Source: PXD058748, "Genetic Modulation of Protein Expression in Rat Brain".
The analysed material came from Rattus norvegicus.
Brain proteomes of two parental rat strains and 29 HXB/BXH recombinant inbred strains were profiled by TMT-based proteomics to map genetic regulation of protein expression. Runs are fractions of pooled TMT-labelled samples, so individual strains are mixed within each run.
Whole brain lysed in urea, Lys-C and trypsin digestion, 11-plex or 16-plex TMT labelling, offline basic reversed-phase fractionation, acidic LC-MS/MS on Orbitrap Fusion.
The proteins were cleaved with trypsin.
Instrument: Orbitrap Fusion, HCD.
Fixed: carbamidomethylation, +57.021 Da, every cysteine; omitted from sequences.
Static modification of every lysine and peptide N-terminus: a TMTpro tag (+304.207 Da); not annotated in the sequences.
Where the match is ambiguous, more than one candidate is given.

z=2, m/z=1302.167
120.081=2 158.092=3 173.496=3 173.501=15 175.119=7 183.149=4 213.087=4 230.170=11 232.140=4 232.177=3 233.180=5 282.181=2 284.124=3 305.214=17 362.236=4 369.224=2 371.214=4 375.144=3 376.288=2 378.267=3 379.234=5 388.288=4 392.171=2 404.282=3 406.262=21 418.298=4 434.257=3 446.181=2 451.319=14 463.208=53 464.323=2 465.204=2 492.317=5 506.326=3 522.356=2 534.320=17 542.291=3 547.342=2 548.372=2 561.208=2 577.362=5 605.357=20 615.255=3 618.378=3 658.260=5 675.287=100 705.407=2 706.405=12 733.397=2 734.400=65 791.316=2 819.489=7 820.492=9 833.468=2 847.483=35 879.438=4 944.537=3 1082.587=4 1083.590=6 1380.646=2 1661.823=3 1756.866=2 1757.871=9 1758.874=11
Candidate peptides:
1. TQAELPPLALSQLFDPDACGR, probability 90%
Mods: only the fixed ones; Formula: C108[13C]7H184N28[15N]2O36S; Share of listed intensity explained: 72%; Bonds covered: 11 of 20; Protein's organism: Rattus norvegicus
Peak identities: 120.081 imm F | 158.092 y1-NH3 | 175.119 y1 | 213.087 internal DP | 232.140 y2 | 282.181 internal PLA | 284.124 internal PDA | 305.214 whole tag | 375.144 y3-NH3 | 378.267 a1 | 379.234 internal PPLA | 392.171 y3 | 406.262 b1 | 446.181 y4-NH3 | 463.208 y4 | 492.317 internal PPLAL | 506.326 a2 | 534.320 b2 | 561.208 y5-NH3 | 577.362 a3 | 605.357 b3 | 658.260 y6-NH3 | 675.287 y6 | 706.405 a4 | 734.400 b4 | 819.489 a5 | 847.483 b5 | 944.537 b6 | 1756.866 y16